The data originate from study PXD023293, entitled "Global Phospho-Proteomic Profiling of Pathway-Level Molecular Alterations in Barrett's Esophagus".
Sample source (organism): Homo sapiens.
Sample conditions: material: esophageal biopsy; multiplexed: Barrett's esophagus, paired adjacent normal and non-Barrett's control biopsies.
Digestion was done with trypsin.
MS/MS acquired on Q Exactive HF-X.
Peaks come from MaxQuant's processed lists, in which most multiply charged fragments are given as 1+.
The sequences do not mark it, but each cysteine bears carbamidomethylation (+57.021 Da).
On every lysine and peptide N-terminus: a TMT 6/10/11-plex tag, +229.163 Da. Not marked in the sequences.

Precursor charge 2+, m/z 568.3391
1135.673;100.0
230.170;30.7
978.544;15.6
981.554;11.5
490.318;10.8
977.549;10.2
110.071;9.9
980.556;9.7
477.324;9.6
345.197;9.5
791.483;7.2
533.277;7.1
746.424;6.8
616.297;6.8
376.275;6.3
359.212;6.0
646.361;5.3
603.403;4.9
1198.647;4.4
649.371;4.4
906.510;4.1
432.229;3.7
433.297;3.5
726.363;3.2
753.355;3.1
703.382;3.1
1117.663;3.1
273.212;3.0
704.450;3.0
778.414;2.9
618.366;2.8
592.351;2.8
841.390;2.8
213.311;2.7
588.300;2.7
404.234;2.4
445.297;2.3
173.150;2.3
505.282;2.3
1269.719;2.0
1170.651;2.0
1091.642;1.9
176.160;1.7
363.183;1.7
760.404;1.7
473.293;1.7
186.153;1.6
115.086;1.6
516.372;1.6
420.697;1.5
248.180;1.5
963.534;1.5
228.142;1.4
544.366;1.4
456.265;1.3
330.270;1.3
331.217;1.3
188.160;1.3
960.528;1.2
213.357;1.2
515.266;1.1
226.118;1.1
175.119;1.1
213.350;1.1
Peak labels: y1 = 376.28, y2 = 433.30, y3 = 490.32, y4 = 603.40, y5 = 704.45, y6 = 791.48, b1 = 345.20, b2 = 432.23, b3 = 533.28, b4 = 646.36, b5 = 703.38, b6 = 760.40, y3-NH3 = 473.29, b3-H2O = 515.27, a2 = 404.23, a3 = 505.28, a4 = 618.37, precursor = 1135.67, tag ion = 230.17
Peptide matches:
#1 DSTLGGK: very high, 99%
PTMs: only the fixed ones
Elemental formula: C43[13C]8H88N10[15N]2O16
Calculated monoisotopic mass: 1134.6650 Da
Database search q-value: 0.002
Protein: Sterol-4-alpha-carboxylate 3-dehydrogenase, decarboxylating (NSDHL, Q15738)
Taxon: Homo sapiens
Neutral mass: 1134.664 Da
Order taken from the database: none